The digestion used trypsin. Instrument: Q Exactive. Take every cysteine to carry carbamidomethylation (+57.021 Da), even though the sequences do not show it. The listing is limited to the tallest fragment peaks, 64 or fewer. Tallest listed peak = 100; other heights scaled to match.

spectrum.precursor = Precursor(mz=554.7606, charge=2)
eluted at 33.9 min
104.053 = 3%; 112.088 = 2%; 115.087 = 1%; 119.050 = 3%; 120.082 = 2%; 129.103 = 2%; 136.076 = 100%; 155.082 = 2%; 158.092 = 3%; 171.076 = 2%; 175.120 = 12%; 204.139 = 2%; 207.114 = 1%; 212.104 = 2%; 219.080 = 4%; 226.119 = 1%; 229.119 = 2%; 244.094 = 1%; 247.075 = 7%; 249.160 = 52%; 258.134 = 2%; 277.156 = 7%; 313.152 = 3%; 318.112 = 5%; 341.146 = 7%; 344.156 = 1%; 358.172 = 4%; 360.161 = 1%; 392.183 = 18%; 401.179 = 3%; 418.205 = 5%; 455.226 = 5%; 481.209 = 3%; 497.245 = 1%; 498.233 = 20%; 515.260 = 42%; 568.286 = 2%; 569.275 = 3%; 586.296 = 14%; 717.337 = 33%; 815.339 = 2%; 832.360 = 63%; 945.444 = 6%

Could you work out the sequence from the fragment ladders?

Precursor: m/z 554.7606; charge: 2+; neutral mass: 1107.507 Da.

Reading the y ions from the C-terminus, with water plus a proton (19.018) as the start:
y1 175.120: +156.102 = R
y? 418.205: +243.085 = maybe D + Q, or E + N, or G + W; order not shown
y? 515.260: +97.055 = P
y? 586.296: +71.036 = A
y? 717.337: +131.041 = M
y? 832.360: +115.023 = D
y? 945.444: +113.084 = L/I
Last y -> MH+ (whole peptide): 163.07 = Y

Reading from the N-terminal end, the b series starts at a proton (1.007):
b2 277.156: +276.149 = maybe L/I + Y; order not shown
b3 392.183: +115.027 = D

Putting the steps together: YLDMAP{243.085}R. This is not a full sequence. Leu and Ile weigh the same, so both are written L.

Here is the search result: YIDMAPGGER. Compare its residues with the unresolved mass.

243.085: GGE, 243.086 by calculation
Peptide mass: 1107.502 Da (calculated).

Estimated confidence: very high, 99%
Explained peaks:
104.053 → imm. M
112.088 → imm. R-NH3
136.076 → imm. Y
155.082 → int PG
158.092 → y1-NH3
175.120 → y1
212.104 → int PGG
219.080 → int DM-CO
226.119 → int APG
229.119 → int ID
244.094 → int GGE
247.075 → int DM
249.160 → a2
258.134 → y5²⁺
277.156 → b2
318.112 → int DMA
341.146 → int PGGE
344.156 → y3-NH3
360.161 → int IDM
392.183 → b3
401.179 → y4-NH3
418.205 → y4
497.245 → y5-H2O
498.233 → y5-NH3
515.260 → y5
568.286 → y6-H2O
569.275 → y6-NH3
586.296 → y6
717.337 → y7
815.339 → y8-NH3
832.360 → y8
945.444 → y9